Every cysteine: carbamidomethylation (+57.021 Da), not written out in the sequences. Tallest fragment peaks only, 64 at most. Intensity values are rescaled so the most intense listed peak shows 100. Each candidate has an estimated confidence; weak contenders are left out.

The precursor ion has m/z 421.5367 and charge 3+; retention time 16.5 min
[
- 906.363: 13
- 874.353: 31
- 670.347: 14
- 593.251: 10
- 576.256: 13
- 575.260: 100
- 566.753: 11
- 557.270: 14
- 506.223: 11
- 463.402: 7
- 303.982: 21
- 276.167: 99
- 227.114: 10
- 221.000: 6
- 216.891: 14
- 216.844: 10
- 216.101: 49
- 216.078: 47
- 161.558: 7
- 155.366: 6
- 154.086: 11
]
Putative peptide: ISRPTDSDDTR (prob. 99%)
PTMs: none | Calculated monoisotopic mass: 1261.5899 Da | Mass error: -1.3 ppm | Share of listed intensity explained: 51% | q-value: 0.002 | Stretches of unproven order: S2-R3, P4-D6, T10-R11
Peak annotations:
- 276.167: y2
- 506.223: y4
- 566.753: y10-NH3^2
- 575.260: y10^2
- 593.251: y5
- 670.347: b6
- 906.363: y8

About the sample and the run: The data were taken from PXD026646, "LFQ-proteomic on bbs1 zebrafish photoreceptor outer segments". In terms of species, the sample is from Danio rerio. Conditions of this sample: material: photoreceptor outer segments (retina); genotype: bbs1 knockout; time: adult, 5 months; extract: sucrose gradient enriched outer segments. The proteins were cleaved with trypsin. Spectra were acquired by HCD fragmentation; the instrument was Q Exactive HF.